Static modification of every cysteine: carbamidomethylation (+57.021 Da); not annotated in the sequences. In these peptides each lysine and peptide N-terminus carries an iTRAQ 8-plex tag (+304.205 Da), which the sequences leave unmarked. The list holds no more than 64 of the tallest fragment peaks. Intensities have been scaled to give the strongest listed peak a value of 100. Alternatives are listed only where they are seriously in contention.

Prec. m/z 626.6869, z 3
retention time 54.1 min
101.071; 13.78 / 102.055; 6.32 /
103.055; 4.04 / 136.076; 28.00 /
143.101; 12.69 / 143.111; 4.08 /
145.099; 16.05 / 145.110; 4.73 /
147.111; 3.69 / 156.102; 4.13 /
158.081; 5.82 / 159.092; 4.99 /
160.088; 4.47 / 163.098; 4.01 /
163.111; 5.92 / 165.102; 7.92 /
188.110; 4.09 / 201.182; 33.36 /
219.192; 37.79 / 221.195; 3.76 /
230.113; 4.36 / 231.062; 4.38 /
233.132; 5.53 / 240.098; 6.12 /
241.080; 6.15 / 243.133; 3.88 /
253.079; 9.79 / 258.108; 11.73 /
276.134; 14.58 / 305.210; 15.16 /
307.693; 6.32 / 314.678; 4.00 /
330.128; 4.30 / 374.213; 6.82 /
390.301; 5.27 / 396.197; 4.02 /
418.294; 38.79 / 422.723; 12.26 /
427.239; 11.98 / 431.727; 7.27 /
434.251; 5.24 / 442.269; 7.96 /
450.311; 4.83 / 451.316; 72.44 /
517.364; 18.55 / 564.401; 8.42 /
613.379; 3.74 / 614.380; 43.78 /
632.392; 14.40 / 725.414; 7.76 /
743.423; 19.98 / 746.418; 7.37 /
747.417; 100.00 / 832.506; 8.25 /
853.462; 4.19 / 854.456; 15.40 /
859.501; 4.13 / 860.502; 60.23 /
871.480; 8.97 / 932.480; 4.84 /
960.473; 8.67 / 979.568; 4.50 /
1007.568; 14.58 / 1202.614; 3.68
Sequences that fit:
#1 LVDDLFQEYK (prob. 99%)
PTMs: only the fixed ones
Elemental formula: C73[13C]14H136N18[15N]2O25
Monoisotopic mass: 1877.0396 Da
Precursor error: -0.4 ppm
Intensity explained: 67%
Measured neutral mass: 1877.039 Da
Order not shown by the fragments: none
Explained peaks: 451.316 = y1, 614.380 = y2, 307.693 = y2++, 743.423 = y3, 871.480 = y4, 418.294 = b1, 517.364 = b2, 632.392 = b3, 747.417 = b4, 860.502 = b5, 1007.568 = b6, 725.414 = y3-H2O, 853.462 = y4-H2O, 854.456 = y4-NH3, 427.239 = y4-H2O++, 390.301 = a1, 832.506 = a5, 979.568 = a6, 230.113 = int. QE-CO, 231.062 = int. DD, 240.098 = int. QE-H2O, 258.108 = int. QE, 276.134 = int. FQ, 330.128 = int. VDD, 101.071 = imm Q, 102.055 = imm E, 136.076 = imm Y, 305.210 = intact tag

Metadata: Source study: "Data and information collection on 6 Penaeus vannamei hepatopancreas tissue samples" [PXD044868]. Sample species: Penaeus vannamei. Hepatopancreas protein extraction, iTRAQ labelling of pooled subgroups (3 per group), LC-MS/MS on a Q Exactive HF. Recorded for this sample: material: hepatopancreas; treatment: white spot syndrome virus infection; time: 12 h post infection. The protein sample was treated with trypsin for digestion. Instrument for these spectra: Q Exactive HF.